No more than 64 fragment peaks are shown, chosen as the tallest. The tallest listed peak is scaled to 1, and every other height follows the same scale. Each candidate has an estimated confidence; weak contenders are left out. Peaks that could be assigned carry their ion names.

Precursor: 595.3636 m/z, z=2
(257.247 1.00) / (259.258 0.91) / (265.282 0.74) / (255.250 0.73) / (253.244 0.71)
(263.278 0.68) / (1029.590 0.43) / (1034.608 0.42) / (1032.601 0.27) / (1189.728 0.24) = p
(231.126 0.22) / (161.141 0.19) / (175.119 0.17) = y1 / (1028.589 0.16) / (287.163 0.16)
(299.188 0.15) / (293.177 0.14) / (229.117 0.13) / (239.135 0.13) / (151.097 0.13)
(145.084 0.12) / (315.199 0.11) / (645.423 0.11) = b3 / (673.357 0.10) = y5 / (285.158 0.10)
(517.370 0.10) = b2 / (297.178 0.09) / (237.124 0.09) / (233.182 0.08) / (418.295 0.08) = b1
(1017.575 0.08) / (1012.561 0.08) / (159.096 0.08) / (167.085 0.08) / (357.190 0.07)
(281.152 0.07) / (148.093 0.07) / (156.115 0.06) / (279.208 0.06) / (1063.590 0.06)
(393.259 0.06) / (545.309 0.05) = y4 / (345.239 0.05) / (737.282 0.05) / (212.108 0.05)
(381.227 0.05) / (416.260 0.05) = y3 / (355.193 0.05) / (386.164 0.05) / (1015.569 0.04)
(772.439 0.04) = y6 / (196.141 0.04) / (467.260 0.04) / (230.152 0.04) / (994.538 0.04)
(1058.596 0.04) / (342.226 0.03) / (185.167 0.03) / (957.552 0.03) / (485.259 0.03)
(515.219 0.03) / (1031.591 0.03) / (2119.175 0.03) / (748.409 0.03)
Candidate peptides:
1) [TMTpro]-LVQEQIR: 60%
2) [TMTpro]-LVQEQLR: 30%
Measured neutral mass: 1188.713 Da

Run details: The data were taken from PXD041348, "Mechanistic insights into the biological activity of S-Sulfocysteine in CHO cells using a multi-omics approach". Organism: Cricetulus griseus. Recorded for this sample: run type: fraction series; strain: CHO-K1 GS; material: cells; extract: tryptic peptides, high pH reversed-phase fraction; fraction: fraction 2. Enzymatic digestion was performed using trypsin. Measurements were performed with timsTOF Pro as the instrument.